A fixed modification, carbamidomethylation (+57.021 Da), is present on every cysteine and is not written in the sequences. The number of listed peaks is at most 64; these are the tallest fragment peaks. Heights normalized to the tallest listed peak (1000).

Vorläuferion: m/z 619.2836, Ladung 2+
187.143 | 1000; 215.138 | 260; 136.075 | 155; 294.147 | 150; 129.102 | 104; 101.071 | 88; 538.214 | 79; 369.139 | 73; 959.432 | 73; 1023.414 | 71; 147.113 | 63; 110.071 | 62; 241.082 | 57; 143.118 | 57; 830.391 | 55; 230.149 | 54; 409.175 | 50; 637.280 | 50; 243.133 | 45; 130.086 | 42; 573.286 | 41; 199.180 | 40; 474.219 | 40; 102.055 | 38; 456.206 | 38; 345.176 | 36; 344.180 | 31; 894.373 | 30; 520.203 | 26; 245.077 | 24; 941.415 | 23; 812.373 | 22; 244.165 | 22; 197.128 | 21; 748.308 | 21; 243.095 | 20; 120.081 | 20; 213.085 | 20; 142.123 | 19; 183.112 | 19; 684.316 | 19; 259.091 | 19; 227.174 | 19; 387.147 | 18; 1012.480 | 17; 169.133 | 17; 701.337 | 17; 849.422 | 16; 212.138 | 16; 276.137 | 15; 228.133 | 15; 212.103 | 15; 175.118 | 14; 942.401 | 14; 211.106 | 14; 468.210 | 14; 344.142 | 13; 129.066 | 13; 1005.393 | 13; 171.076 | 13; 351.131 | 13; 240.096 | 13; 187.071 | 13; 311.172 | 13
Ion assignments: {"147.113": "y1", "294.147": "y2", "409.175": "y3", "538.214": "y4", "637.280": "y5", "894.373": "y7", "1023.414": "y8", "215.138": "b2", "344.180": "b3", "129.102": "y1-H2O", "130.086": "y1-NH3", "230.149": "y2-CH4SO", "276.137": "y2-H2O", "345.176": "y3-CH4SO", "474.219": "y4-CH4SO", "520.203": "y4-H2O", "573.286": "y5-CH4SO", "748.308": "y6-NH3", "959.432": "y8-CH4SO", "197.128": "b2-H2O", "812.373": "b7-NH3", "187.143": "a2", "228.133": "int(QV)", "241.082": "int(EE-H2O)", "243.133": "int(LE)", "245.077": "int(ED)", "259.091": "int(EE)", "344.142": "int(VED)", "369.139": "int(EEQ-H2O)", "387.147": "int(EEQ)", "101.071": "immonium Q", "102.055": "immonium E"}
Best hit: TLEEQVEDM(+15.99)K
Estimated probability: 0.99
Mass error: -1.4 ppm
Share of listed intensity explained: 76%
Bond coverage: 7 of 9
Neutral mass: 1236.553 Da
Stretches of unproven order: T1-L2, E4-Q5

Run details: Protein digestion was performed with trypsin. What were the spectra measured on? Q Exactive. Peaks come from MaxQuant's processed lists, in which most multiply charged fragments are given as 1+.